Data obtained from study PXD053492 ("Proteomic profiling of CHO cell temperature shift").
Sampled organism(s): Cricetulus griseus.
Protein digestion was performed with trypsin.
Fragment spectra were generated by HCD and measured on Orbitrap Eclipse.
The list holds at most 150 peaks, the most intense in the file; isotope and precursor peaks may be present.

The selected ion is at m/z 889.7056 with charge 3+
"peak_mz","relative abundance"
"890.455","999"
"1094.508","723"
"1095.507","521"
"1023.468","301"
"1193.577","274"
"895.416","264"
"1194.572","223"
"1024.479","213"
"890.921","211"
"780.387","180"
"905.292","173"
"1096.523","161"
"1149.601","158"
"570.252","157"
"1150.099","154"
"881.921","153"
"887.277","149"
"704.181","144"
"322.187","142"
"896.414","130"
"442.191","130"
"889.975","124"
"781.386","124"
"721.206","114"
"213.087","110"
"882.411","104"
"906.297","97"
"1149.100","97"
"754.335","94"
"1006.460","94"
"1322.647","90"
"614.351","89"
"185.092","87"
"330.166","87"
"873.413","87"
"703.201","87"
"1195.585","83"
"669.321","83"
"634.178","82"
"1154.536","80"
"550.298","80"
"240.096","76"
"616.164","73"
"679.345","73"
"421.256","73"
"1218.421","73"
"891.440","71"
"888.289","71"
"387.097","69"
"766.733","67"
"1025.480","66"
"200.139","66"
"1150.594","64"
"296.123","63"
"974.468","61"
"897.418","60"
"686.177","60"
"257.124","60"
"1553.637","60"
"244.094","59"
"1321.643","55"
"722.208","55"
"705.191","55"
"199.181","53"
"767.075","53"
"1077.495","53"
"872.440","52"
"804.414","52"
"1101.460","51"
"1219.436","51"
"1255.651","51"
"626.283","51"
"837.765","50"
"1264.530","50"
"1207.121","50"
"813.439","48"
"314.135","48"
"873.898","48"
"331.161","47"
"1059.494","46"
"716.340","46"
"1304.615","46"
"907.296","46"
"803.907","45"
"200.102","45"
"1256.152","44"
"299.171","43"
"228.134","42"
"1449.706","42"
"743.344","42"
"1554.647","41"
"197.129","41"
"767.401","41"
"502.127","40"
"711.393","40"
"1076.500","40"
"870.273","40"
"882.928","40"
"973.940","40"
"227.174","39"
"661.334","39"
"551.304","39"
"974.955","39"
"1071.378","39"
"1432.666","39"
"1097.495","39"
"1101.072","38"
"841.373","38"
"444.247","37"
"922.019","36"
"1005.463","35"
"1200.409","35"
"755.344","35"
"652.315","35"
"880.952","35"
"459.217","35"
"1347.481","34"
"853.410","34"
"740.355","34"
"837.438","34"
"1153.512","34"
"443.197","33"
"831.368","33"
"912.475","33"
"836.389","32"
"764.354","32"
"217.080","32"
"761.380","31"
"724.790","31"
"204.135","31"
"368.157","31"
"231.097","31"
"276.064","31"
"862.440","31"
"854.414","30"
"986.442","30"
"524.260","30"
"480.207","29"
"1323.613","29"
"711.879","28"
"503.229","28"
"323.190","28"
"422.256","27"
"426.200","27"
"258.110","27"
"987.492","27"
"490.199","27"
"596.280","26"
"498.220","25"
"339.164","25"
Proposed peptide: QDC(cam)DDSPSPSEQQVAQDTEEVFR (confidence 0.99)
Modifications: carbamidomethylation on C3; Formula: C107H163N31O47S; Matched intensity: 57%; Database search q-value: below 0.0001; Protein match: Bcl-2 homologous antagonist/killer (Bak1, A1E3K4); Residues: 12-34; Observed mass: 2666.095 Da; Stretches of unproven order: Q1-D2, C3-D5, P7-S8, P9-E11, F22-R23
Assigned peaks: 322.19 is y2+; 421.26 is y3+; 550.30 is y4+; 679.35 is y5+; 780.39 is y6+; 895.42 is y7+; 1023.47 is y8+; 1094.51 is y9+; 1193.58 is y10+; 1321.64 is y11+; 661.33 is y11++; 1449.71 is y12+; 881.92 is y15++; 244.09 is b2+; 634.18 is b5+; 721.21 is b6+; 905.29 is b8+; 1218.42 is b11+; 1005.46 is y8-H2O+; 1006.46 is y8-NH3+; 503.23 is y8-H2O++; 1076.50 is y9-H2O+; 1077.50 is y9-NH3+; 1304.62 is y11-NH3+; 652.32 is y11-H2O++; 1432.67 is y12-NH3+; 716.34 is y12-H2O++; 873.41 is y15-NH3++; 387.10 is b3-NH3+; 502.13 is b4-NH3+; 616.16 is b5-H2O+; 703.20 is b6-H2O+; 704.18 is b6-NH3+; 887.28 is b8-H2O+; 1071.38 is b10-H2O+; 1200.41 is b11-H2O+; 185.09 is internal SP; 200.10 is internal AQ; 200.14 is internal QV-CO; 213.09 is internal TE-H2O; 217.08 is internal SE; 228.13 is internal QV; 231.10 is internal TE; 240.10 is internal EQ-H2O; 257.12 is internal QQ; 258.11 is internal EQ; 276.06 is internal DC(cam); 296.12 is internal PSE-H2O; 299.17 is internal QVA; 314.14 is internal PSE; 442.19 is internal PSEQ; 498.22 is internal PSPSE; 570.25 is internal PSEQQ; 669.32 is internal PSEQQV; 323.19 is y2+ isotope; 422.26 is y3+ isotope; 443.20 is internal PSEQ isotope; 551.30 is y4+ isotope; 705.19 is b6-NH3+ isotope; 722.21 is b6+ isotope; 781.39 is y6+ isotope; 896.41 is y7+ isotope; 897.42 is y7+ 2nd isotope; 906.30 is b8+ isotope; 907.30 is b8+ 2nd isotope; 1024.48 is y8+ isotope; 1025.48 is y8+ 2nd isotope; 1095.51 is y9+ isotope; 1194.57 is y10+ isotope; 1195.59 is y10+ 2nd isotope